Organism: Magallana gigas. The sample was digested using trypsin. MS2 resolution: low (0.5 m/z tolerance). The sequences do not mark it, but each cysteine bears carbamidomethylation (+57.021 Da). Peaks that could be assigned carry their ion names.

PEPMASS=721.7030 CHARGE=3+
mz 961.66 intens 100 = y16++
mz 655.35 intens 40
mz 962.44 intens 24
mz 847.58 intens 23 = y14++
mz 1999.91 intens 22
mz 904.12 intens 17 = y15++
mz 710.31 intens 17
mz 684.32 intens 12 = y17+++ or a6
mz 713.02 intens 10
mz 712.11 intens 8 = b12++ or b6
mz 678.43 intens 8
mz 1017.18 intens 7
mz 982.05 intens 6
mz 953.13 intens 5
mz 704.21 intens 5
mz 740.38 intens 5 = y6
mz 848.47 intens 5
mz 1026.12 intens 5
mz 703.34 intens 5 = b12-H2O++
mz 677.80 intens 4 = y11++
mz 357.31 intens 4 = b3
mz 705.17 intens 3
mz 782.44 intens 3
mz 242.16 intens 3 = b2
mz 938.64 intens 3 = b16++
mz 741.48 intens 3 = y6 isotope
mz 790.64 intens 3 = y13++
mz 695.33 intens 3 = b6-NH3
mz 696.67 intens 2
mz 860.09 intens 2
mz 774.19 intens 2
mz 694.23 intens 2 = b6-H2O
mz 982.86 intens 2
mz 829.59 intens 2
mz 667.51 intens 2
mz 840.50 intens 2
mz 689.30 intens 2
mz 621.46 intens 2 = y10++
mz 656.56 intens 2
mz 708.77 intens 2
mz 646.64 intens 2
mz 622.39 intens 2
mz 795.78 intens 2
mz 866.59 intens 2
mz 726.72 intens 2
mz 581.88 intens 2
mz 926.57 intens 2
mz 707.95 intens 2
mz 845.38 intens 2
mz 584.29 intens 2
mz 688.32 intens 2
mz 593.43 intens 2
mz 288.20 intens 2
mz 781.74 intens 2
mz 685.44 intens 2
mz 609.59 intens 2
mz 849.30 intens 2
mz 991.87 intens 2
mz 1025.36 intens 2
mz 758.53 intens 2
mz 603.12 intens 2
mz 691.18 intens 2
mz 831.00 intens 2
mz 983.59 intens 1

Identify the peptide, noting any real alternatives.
{"IQDINQPIEEDKPPEEIR": 0.99}